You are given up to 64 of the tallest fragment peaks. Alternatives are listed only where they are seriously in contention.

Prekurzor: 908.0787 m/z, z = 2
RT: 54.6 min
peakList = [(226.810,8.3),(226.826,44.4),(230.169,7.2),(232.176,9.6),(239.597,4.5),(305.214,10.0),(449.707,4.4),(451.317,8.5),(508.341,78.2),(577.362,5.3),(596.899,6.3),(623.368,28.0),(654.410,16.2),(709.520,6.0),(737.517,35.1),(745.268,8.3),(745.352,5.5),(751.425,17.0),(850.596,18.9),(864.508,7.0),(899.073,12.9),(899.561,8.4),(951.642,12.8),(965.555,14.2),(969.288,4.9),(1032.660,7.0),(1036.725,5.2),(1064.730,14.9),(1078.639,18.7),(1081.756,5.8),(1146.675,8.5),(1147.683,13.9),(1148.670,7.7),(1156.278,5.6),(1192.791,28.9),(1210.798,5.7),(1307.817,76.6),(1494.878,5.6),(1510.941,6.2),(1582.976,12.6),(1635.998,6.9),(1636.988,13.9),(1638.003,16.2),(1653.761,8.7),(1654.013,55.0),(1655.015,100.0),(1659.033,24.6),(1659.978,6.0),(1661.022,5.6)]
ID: [TMTpro]-K[TMTpro]ITLQN[Deamidated]GK[TMTpro]
Probability: 99%
Could also be: n/a
Formula: C63[13C]21H146N14[15N]6O22; Precursor mass error: -1.0 ppm; Explained intensity: 50%; Bonds covered: 7 of 7; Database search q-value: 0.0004
Labelled peaks: 305.214 is intact tag | 451.317 is y1 | 508.341 is y2 | 596.899 is b5^2 | 623.368 is y3 | 654.410 is b6^2 | 709.520 is a1 | 737.517 is b1 | 751.425 is y4 | 850.596 is b2 | 864.508 is y5 | 899.073 is parent-18^2 | 899.561 is parent-17^2 | 951.642 is b3 | 965.555 is y6 | 1064.730 is b4 | 1078.639 is y7 | 1192.791 is b5 | 1307.817 is b6

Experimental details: Digestion was done with trypsin. Spectrometer: Orbitrap Fusion Lumos.